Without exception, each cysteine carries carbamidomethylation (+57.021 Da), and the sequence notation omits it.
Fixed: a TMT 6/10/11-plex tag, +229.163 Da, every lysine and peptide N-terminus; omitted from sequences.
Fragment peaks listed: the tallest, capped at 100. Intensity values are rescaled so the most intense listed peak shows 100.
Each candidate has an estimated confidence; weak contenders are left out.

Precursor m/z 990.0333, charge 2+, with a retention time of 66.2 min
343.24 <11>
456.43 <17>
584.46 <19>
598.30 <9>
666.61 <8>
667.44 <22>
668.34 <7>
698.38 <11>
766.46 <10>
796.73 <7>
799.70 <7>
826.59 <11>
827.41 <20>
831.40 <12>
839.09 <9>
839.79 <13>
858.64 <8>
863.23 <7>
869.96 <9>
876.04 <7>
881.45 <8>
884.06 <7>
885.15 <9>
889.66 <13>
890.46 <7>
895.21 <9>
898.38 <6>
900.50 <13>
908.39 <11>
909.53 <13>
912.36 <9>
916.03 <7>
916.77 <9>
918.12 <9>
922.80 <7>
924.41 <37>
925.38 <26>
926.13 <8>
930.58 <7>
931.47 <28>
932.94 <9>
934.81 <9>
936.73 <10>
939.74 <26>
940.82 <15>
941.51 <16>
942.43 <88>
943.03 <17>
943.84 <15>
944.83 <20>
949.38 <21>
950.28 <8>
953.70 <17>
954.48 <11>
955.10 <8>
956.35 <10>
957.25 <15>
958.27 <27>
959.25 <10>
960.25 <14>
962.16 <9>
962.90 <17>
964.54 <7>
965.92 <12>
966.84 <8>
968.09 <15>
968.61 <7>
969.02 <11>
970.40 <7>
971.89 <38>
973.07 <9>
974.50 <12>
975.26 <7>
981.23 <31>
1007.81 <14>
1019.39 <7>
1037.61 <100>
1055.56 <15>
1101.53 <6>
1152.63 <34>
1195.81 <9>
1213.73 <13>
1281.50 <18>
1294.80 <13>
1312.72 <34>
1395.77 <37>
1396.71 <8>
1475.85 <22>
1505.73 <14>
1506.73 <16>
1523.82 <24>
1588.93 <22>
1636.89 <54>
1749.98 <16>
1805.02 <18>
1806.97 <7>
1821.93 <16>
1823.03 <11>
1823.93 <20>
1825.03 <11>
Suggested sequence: LLQNEDLGTVYLSER
Confidence: 99%
Chemical formula: C84[13C]4H144N21[15N]O29
Mass error: -2.7 ppm
Matched intensity: 46%
Bond coverage: 11 of 14
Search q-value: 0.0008
From protein: Pre-rRNA-processing protein TSR1 homolog (Tsr1, Q5SWD9)
Residues: 102-116
Taxon: Mus musculus
Assignments: 343.24 b(1) | 456.43 b(2) | 584.46 b(3) | 667.44 y(5) | 668.34 y(5) M+1 | 698.38 y(12)^2 or b(4) | 766.46 y(6) | 827.41 b(5) | 924.41 y(8) | 925.38 y(8) M+1 | 942.43 b(6) | 981.23 precursor-18^2 | 1037.61 y(9) | 1055.56 b(7) | 1152.63 y(10) | 1213.73 b(9) | 1294.80 b(10)-18 | 1312.72 b(10) | 1395.77 y(12) | 1396.71 y(12) M+1 | 1475.85 b(11) | 1505.73 y(13)-18 | 1506.73 y(13)-17 | 1523.82 y(13) | 1588.93 b(12) | 1636.89 y(14) | 1805.02 b(14)

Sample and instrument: Origin (species): Mus musculus. The study asks which proteins associate with MIR (a SINE transposable element family) in mouse embryonic stem cells. Cell lines expressing biotinylated dCas9 with MIR-targeting sgRNAs were used for CAPTURE2.0 biotin pull-down, and the captured proteins were quantified by TMT-labelled mass spectrometry, with the conditions multiplexed in one run. Sample details: strain: embryonic stem cells; material: cells; extract: CAPTURE2.0 biotin pull-down (biotinylated dCas9 with MIR-targeting sgRNAs). Enzyme used for proteolysis: trypsin. The instrument was Orbitrap Eclipse, and the fragmentation method was CID. Fragment m/z values are accurate only to about 0.5.